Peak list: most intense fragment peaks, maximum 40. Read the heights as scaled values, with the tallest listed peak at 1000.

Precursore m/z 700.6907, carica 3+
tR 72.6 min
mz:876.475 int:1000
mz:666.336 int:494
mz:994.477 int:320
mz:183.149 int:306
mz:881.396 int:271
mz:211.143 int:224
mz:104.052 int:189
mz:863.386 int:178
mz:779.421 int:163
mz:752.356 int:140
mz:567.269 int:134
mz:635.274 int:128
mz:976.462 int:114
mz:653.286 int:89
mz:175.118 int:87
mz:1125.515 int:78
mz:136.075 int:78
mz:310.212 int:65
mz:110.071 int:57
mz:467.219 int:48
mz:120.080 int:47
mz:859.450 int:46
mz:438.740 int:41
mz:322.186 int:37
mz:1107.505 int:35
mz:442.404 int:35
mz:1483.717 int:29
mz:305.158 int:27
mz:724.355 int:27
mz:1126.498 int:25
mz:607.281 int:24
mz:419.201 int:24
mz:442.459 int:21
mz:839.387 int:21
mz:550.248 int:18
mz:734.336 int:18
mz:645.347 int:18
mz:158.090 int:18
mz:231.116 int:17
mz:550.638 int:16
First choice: EGVETHVEIMVPIVMNFR (secure)
Elemental formula: C93H150N24O27S2
Mass error: -1.9 ppm
Matched intensity: 93%
Source protein: Pyruvate, phosphate dikinase (HMPREF9195_01616, A0AA87NSD1)
Location: 689-706
Stretches of unproven order: E1-H6, M15-N16
Assignments: y7 at 876.48; y5 at 666.34; b9 at 994.48; internal-PI-CO at 183.15; b8 at 881.40; internal-PI at 211.14; imm(M) at 104.05; b8-H2O at 863.39; y6 at 779.42; b7 at 752.36; y4 at 567.27; b6-H2O at 635.27; b9-H2O at 976.46; b6 at 653.29; y1 at 175.12; b10 at 1125.52; internal-VPI at 310.21; imm(H) at 110.07; imm(F) at 120.08; y7-NH3 at 859.45; y7++ at 438.74; y2 at 322.19; b10-H2O at 1107.51; y2-NH3 at 305.16; a7 at 724.36; y3-NH3 at 419.20; y4-NH3 at 550.25; b7-H2O at 734.34; y1-NH3 at 158.09; internal-MV at 231.12

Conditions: Sample conditions: material: cell pellet. Proteins were digested with trypsin. The measurements were made on Q Exactive.